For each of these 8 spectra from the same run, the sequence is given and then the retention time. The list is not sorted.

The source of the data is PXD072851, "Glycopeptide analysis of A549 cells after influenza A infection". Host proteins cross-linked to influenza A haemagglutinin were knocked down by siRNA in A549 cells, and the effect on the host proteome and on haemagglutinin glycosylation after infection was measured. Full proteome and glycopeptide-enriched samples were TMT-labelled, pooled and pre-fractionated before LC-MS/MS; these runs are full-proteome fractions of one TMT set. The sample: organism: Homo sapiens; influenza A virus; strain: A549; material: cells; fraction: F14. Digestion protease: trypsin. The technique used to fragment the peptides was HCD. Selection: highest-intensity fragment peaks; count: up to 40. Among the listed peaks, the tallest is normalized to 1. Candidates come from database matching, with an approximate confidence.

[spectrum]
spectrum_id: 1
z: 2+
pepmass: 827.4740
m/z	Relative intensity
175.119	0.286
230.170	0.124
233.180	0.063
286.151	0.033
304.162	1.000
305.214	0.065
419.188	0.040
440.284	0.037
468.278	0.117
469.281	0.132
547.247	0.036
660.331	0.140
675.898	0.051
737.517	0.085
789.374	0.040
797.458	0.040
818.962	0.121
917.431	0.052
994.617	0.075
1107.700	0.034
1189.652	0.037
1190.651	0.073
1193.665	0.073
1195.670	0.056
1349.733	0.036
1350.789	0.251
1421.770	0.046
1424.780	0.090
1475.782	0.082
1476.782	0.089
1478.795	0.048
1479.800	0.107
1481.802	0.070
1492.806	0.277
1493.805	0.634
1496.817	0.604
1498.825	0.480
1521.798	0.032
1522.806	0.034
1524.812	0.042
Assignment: [TMTpro]-K[TMTpro]QELQDER [0.99]
Annotated peaks: 175.12 (y1), 304.16 (y2), 419.19 (y3), 547.25 (y4), 660.33 (y5), 789.37 (y6), 917.43 (y7), 737.52 (b1), 994.62 (b3), 1107.70 (b4), 1350.79 (b6), 675.90 (b6^2), 286.15 (y2-H2O), 818.96 (parent-NH3^2), 305.21 (whole tag)
Eluted at 23.7 min

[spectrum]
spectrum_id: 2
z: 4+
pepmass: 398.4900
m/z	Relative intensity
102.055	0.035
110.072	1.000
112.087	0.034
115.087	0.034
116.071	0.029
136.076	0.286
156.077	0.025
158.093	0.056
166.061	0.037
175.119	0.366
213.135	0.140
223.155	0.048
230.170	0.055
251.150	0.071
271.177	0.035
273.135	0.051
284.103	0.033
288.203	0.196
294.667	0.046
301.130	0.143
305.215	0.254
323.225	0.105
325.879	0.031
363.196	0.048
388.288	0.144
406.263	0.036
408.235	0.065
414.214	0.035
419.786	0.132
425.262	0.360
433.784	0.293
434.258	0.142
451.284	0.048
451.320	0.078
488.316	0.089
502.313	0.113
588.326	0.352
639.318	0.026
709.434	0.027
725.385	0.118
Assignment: [TMTpro]-EK[TMTpro]HYHLR [0.99]
Annotated peaks: 175.12 (y1), 288.20 (y2), 425.26 (y3), 213.14 (y3^2), 588.33 (y4), 294.67 (y4^2), 725.39 (y5), 363.20 (y5^2), 434.26 (b1), 433.78 (b2^2), 502.31 (b3^2), 158.09 (y1-NH3), 271.18 (y2-NH3), 408.24 (y3-NH3), 406.26 (a1), 223.16 (int HL-CO), 251.15 (int HL), 273.14 (int HY-CO), 301.13 (int HY), 414.21 (int YHL), 102.06 (imm E), 110.07 (imm H), 112.09 (imm R-NH3), 136.08 (imm Y), 305.22 (whole tag)
Eluted at 19.2 min

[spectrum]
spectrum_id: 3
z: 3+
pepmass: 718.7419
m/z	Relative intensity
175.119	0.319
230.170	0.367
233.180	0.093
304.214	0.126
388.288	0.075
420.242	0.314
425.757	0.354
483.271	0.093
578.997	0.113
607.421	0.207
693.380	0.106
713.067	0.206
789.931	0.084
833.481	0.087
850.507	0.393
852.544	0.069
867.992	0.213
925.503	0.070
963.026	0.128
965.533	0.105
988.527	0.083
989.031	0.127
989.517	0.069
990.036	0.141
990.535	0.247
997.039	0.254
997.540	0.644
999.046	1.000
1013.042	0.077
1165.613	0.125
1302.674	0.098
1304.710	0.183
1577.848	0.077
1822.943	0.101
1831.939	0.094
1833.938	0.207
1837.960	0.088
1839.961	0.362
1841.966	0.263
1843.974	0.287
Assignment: [TMTpro]-DK[TMTpro]HAEDNEK[TMTpro]R [0.99]
Annotated peaks: 175.12 (y1), 607.42 (y2), 304.21 (y2^2), 850.51 (y4), 425.76 (y4^2), 965.53 (y5), 483.27 (y5^2), 1165.61 (y7), 1302.67 (y8), 867.99 (y9^2), 579.00 (y9^3), 420.24 (b1), 852.54 (b2), 1304.71 (b6), 833.48 (y4-NH3), 713.07 (parent-NH3^3)
Eluted at 16.0 min

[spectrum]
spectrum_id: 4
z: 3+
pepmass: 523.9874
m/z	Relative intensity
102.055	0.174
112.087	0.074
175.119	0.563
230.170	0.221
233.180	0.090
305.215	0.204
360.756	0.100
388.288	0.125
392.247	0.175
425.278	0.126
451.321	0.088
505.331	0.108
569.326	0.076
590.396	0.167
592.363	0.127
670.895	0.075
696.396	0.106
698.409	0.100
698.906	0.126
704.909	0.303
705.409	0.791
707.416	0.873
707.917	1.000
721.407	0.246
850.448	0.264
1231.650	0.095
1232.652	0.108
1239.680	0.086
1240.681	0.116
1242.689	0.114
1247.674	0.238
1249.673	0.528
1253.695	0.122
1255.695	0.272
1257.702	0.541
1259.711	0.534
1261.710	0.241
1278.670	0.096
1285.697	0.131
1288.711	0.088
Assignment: [TMTpro]-SLSEEIK[TMTpro]R [0.98]
Annotated peaks: 175.12 (y1), 360.76 (y3^2), 425.28 (y4^2), 392.25 (b1), 505.33 (b2), 592.36 (b3), 721.41 (b4), 850.45 (b5), 590.40 (y2-NH3), 102.06 (imm E), 112.09 (imm R-NH3), 305.22 (whole tag)
Eluted at 40.3 min

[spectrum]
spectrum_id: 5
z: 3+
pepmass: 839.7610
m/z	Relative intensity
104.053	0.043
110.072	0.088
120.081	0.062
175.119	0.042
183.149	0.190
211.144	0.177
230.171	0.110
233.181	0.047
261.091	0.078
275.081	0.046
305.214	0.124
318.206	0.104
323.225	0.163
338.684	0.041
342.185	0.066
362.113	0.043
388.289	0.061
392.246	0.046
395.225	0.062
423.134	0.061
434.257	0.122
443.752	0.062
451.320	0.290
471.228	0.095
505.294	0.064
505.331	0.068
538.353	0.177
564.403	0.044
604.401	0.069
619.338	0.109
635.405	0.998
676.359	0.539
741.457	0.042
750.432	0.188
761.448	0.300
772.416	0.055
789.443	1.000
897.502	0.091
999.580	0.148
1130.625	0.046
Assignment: [TMTpro]-EANGLPIMESNC[Carbamidomethyl]FDPSK[TMTpro] [0.99]
Annotated peaks: 451.32 (y1), 538.35 (y2), 635.41 (y3), 318.21 (y3^2), 750.43 (y4), 897.50 (y5), 434.26 (b1), 505.29 (b2), 619.34 (b3), 676.36 (b4), 789.44 (b5), 999.58 (b7), 1130.63 (b8), 772.42 (b5-NH3), 761.45 (a5), 183.15 (int LP-CO), 211.14 (int LP), 261.09 (int ME), 275.08 (int NC[Carbamidomethyl]), 342.19 (int PIM), 362.11 (int SNC[Carbamidomethyl]), 423.13 (int C[Carbamidomethyl]FD), 471.23 (int PIME), 104.05 (imm M), 120.08 (imm F), 305.21 (whole tag)
Eluted at 87.6 min

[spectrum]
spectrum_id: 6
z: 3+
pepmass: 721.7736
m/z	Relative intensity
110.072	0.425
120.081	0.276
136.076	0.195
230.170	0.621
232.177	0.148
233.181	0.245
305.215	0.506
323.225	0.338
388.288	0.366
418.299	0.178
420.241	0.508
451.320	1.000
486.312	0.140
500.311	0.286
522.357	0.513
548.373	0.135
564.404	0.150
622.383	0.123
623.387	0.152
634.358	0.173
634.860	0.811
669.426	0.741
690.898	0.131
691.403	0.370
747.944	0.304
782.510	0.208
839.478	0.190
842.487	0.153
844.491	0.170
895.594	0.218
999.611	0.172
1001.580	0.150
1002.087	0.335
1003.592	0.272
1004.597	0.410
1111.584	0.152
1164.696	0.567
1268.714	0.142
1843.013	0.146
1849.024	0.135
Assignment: [TMTpro]-DFK[TMTpro]PGDLIFAK[TMTpro] [0.99]
Annotated peaks: 451.32 (y1), 522.36 (y2), 669.43 (y3), 782.51 (y4), 895.59 (y5), 1164.70 (y8), 420.24 (b1), 999.61 (b3), 500.31 (b3^2), 1268.71 (b6), 634.86 (b6^2), 691.40 (b7^2), 747.94 (b8^2), 120.08 (imm F), 305.22 (whole tag)
Eluted at 100.9 min

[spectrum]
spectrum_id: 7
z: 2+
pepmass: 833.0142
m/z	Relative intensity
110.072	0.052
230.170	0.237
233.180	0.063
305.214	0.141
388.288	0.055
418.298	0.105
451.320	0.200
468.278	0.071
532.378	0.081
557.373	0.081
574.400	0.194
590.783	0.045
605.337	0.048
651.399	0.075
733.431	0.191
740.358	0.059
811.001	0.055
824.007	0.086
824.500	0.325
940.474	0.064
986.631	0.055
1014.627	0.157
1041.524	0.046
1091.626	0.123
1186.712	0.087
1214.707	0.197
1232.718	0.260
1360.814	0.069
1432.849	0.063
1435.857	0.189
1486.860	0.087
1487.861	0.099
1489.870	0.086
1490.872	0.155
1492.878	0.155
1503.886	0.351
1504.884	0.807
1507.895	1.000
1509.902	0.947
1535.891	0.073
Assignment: [TMTpro]-IRPLTEAEK[TMTpro] [0.98]
Annotated peaks: 451.32 (y1), 651.40 (y3), 1091.63 (y7), 418.30 (b1), 574.40 (b2), 1014.63 (b6), 1214.71 (b8), 557.37 (b2-NH3), 986.63 (a6), 1186.71 (a8), 824.01 (parent-H2O^2), 824.50 (parent-NH3^2), 305.21 (whole tag)
Eluted at 45.4 min

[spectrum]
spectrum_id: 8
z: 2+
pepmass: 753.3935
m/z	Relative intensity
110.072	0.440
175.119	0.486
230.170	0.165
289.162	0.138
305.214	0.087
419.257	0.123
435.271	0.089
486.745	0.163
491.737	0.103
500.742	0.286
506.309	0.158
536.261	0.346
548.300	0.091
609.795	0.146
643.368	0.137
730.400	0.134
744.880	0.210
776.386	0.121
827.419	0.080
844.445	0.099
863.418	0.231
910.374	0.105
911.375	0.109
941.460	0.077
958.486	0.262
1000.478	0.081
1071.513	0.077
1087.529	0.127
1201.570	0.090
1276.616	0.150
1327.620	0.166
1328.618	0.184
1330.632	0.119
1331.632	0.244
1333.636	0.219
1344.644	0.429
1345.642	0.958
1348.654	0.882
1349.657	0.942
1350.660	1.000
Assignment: [TMTpro]-NENNSHAFIR [0.99]
Annotated peaks: 175.12 (y1), 435.27 (y3), 506.31 (y4), 643.37 (y5), 730.40 (y6), 844.45 (y7), 958.49 (y8), 1087.53 (y9), 419.26 (b1), 548.30 (b2), 776.39 (b4), 863.42 (b5), 1000.48 (b6), 500.74 (b6^2), 1071.51 (b7), 536.26 (b7^2), 609.80 (b8^2), 827.42 (y7-NH3), 941.46 (y8-NH3), 491.74 (b6-H2O^2), 744.88 (parent-NH3^2), 110.07 (imm H), 305.21 (whole tag)
Eluted at 22.4 min